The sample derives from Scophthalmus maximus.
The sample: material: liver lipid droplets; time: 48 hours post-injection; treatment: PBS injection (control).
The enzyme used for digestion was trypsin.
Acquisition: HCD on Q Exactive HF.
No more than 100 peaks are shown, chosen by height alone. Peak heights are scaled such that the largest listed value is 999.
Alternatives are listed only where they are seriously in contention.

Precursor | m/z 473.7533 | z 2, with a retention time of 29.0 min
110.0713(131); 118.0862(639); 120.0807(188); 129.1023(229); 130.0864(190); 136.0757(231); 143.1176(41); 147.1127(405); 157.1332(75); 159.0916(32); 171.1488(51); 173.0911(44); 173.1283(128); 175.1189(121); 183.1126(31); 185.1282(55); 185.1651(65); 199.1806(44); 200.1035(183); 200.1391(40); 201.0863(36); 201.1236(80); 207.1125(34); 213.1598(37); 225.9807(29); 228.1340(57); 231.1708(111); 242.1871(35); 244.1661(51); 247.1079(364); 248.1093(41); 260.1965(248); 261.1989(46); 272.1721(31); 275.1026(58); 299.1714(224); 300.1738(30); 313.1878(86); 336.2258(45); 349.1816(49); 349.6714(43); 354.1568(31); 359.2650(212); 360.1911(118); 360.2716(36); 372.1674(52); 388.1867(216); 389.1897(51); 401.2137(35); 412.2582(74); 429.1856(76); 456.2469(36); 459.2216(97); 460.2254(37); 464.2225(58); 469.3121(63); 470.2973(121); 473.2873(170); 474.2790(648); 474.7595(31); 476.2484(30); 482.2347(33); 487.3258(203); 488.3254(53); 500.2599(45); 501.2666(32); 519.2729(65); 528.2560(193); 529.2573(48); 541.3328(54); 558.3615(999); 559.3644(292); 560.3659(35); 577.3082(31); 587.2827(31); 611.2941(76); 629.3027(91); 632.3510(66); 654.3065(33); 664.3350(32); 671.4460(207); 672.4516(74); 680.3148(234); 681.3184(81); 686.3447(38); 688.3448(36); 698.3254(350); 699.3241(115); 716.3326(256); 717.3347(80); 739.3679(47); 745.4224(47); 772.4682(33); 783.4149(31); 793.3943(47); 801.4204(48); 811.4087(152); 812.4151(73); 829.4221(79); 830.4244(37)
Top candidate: FSHGVTSLV
Match confidence: 99%
Modified residues: none
Elemental formula: C43H67N11O13
Backbone bonds with an ion: 6 of 8
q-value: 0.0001
Observed mass: 945.492 Da
Fragment assignments: 110.07 immonium H, 118.09 y1, 120.08 immonium F, 207.11 a2, 213.16 y2-H2O, 231.17 y2, 349.67 b7-H2O++, 354.16 b3-H2O, 372.17 b3, 429.19 b4, 500.26 a5, 528.26 b5, 529.26 b5 M+1, 611.29 b6-H2O, 629.30 b6, 688.34 a7, 698.33 b7-H2O, 699.32 b7-H2O M+1, 716.33 b7, 717.33 b7 M+1, 801.42 a8, 811.41 b8-H2O, 812.42 b8-H2O M+1, 829.42 b8, 830.42 b8 M+1